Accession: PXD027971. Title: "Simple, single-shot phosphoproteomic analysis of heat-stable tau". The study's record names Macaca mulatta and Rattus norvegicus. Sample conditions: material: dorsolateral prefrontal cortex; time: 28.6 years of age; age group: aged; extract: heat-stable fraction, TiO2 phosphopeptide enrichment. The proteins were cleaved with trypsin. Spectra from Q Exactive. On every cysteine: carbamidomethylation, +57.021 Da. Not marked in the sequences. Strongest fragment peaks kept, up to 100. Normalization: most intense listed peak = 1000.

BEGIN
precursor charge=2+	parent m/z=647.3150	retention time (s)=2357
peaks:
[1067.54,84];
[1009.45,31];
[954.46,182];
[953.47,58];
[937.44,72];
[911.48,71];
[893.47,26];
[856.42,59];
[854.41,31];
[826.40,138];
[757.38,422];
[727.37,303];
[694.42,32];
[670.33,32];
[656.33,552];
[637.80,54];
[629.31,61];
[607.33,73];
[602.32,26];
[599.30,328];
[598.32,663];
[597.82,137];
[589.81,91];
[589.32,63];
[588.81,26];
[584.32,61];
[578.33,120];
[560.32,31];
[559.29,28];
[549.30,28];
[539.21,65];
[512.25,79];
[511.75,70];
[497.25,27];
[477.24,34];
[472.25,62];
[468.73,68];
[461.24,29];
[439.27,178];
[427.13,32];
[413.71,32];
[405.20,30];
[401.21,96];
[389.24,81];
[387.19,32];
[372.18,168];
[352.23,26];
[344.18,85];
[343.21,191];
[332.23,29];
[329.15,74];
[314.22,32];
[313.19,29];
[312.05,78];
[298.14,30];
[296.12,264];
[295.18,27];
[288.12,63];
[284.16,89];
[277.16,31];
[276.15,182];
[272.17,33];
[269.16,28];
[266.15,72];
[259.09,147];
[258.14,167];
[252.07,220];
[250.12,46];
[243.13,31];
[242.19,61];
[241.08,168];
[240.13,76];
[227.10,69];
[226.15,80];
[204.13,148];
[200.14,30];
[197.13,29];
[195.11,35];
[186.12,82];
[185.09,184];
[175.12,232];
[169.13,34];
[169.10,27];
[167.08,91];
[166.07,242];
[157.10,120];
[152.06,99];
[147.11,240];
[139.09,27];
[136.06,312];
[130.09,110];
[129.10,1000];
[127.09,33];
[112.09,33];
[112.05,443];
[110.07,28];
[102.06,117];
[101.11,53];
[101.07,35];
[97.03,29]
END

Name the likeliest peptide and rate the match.
KLQS(+79.97)PSTEPAR
Reliability: 99%
Could also be: none

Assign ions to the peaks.
y(1): 175.12
y(3): 343.21
y(4): 472.25
y(7): 757.38
b(2): 242.19
y(8)-H3PO4: 826.40
y(8)-H3PO4++: 413.71
y(9)-H3PO4: 954.46
y(10)-H3PO4: 1067.54
b(3)-H2O: 352.23
b(4)-H3PO4: 439.27
a(1): 101.11
parent-H3PO4++: 598.32
EPA internal: 298.14
imm Q: 101.07
imm E: 102.06
imm R-NH3: 112.09